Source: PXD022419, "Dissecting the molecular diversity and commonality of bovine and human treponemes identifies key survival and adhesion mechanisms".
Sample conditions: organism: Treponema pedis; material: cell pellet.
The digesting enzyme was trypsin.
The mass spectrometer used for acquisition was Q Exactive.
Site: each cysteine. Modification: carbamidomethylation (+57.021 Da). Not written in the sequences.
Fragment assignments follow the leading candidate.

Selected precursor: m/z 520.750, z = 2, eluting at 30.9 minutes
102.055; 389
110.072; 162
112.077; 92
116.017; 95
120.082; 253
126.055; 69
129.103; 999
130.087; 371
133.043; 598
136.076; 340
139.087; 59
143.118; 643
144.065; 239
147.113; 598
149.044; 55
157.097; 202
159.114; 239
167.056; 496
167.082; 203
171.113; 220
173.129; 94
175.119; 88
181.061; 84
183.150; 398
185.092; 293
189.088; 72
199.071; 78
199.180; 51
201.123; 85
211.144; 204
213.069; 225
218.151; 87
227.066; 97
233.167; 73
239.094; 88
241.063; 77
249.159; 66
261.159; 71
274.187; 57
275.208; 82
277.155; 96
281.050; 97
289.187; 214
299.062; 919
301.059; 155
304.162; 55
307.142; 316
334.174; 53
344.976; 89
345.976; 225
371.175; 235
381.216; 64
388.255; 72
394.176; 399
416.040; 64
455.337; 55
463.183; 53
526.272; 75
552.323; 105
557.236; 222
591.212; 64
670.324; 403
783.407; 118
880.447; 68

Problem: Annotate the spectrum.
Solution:
- 147.113: y1 +K
- 307.142: y2 +C
- 394.176: y3 +S
- 557.236: y4 +Y
- 670.324: y5 +L
- 783.407: y6 +I
- 371.175: b3 +CPI
- 129.103: y1-18
- 130.087: y1-17
- 133.043: a1
- 136.076: immonium Y

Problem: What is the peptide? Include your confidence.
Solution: CPILYSCK
Probability: 0.99

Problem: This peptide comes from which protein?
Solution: Uncharacterized protein (TPE_0432, S5ZY47, Treponema pedis), residues 87 to 94.

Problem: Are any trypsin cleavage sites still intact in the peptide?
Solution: The peptide contains none.

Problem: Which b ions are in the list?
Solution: b3.